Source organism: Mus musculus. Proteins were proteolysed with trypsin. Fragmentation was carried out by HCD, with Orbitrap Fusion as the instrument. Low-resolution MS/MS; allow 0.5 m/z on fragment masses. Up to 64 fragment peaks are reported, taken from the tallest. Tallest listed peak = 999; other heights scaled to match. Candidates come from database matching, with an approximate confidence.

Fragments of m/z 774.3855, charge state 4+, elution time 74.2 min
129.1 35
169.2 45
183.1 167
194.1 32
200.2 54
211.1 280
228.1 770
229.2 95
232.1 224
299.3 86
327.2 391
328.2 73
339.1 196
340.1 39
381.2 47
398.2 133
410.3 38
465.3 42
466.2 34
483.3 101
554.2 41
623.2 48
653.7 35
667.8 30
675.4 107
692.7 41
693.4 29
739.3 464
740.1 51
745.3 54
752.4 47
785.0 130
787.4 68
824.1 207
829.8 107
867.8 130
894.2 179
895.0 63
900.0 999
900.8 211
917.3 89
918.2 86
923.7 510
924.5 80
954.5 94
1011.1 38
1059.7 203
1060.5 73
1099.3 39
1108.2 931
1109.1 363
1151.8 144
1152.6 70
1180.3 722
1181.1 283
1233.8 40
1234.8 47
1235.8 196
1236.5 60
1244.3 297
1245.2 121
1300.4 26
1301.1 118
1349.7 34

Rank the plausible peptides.
1. VQVAPLQGSPPLSHDDRGFEVIEEFDGR: 99%

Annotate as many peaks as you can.
232.1 is y2, 623.2 is y5, 752.4 is y6, 785.0 is y13^2+, 954.5 is y16^2+, 1011.1 is y17^2+, 1059.7 is y18^2+, 1108.2 is y19^2+, 739.3 is y19^3+, 1151.8 is y20^2+, 1180.3 is y21^2+, 1244.3 is y22^2+, 829.8 is y22^3+, 923.7 is y25^3+, 228.1 is b2, 327.2 is b3, 398.2 is b4, 1236.5 is b23^2+, 211.1 is b2-NH3, 381.2 is b4-NH3, 200.2 is a2, 299.3 is a3, 867.8 is b24^3+ or y23^3+

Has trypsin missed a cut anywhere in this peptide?
Yes; the enzyme missed 1, after R17.

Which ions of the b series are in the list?
b2, b3, b4 and b23.

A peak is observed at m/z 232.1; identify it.
mz=232.1; ion=y2; description=the last 2 residues (GR), charge 1+